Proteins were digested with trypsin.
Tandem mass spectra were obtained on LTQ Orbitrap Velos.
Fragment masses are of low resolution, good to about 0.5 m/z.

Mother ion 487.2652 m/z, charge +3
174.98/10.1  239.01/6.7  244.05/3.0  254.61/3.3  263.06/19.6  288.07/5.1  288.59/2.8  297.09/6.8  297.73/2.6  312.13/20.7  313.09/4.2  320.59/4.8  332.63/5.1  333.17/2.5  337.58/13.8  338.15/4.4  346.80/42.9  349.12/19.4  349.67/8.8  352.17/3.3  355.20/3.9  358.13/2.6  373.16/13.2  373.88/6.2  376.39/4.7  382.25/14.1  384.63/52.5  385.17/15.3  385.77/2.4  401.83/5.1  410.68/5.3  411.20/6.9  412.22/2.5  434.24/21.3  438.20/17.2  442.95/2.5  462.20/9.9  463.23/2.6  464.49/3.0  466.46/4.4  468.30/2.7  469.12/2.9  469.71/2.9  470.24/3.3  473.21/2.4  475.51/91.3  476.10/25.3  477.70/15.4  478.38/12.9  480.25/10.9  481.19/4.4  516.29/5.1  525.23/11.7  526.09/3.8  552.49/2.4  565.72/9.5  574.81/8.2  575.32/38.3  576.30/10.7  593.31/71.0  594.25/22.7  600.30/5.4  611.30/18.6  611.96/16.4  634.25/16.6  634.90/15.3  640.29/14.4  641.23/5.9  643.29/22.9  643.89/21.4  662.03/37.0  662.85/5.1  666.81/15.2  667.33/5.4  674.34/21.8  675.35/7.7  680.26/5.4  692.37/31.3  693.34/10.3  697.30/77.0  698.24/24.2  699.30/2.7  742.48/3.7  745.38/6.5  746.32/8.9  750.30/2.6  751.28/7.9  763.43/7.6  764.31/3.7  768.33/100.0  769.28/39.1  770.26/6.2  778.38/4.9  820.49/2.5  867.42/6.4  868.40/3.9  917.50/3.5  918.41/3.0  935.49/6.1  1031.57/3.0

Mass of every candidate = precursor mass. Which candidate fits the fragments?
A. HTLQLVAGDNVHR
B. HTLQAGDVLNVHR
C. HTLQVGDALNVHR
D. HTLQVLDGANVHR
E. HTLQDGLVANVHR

A
Count of matched b and y ions: 30 for A, 14 for B, 17 for C, 18 for D and 15 for E.

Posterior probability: 0.99
Ions assigned:
174.98  y1
239.01  b2
312.13  y2
346.80  b6²⁺
349.12  y6²⁺
352.17  b3
373.16  b7-H2O²⁺
382.25  b7²⁺
384.63  y7²⁺
410.68  b8²⁺
411.20  y3
412.22  y3 13C
434.24  y8²⁺
462.20  b4-H2O
468.30  b9²⁺
480.25  b4
481.19  b4 13C
525.23  y4
526.09  y4 13C
565.72  b11-H2O²⁺
574.81  b11²⁺
593.31  b5
594.25  b5 13C
611.30  y11²⁺
634.25  b12-H2O²⁺
640.29  y5
641.23  y5 13C
643.29  b12²⁺
662.03  y12²⁺
674.34  b6-H2O
692.37  b6
693.34  b6 13C
697.30  y6
698.24  y6 13C
745.38  b7-H2O
763.43  b7
764.31  b7 13C
768.33  y7
769.28  y7 13C
820.49  b8
867.42  y8
868.40  y8 13C
917.50  b9-H2O
935.49  b9